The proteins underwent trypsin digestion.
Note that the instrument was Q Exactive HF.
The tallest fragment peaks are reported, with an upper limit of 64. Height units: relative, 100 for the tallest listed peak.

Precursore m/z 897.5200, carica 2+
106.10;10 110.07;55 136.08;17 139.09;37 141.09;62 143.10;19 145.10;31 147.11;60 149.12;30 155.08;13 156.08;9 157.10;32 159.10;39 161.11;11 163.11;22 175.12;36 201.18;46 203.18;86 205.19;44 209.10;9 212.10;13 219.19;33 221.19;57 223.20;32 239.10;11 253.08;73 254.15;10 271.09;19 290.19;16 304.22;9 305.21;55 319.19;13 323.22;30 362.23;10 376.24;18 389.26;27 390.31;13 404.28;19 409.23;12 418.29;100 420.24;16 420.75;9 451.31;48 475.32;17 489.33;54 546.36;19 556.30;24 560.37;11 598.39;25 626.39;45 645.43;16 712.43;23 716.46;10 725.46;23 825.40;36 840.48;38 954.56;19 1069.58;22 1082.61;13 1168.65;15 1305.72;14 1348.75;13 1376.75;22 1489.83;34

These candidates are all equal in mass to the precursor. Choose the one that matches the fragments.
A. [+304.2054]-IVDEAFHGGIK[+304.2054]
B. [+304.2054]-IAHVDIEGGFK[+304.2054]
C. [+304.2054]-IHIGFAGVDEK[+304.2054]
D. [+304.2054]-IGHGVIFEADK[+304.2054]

Option B, [+304.2054]-IAHVDIEGGFK[+304.2054].

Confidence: high, 99%
Interpreted peaks:
418.29 → b1
110.07 → imm(H)
489.33 → b2
451.31 → y1
626.39 → b3
840.48 → b5
598.39 → y2
712.43 → y4
725.46 → b4
1376.75 → y10
1069.58 → y7
954.56 → y6
1168.65 → y8
1305.72 → y9
390.31 → a1
1082.61 → b7
420.75 → b5 2+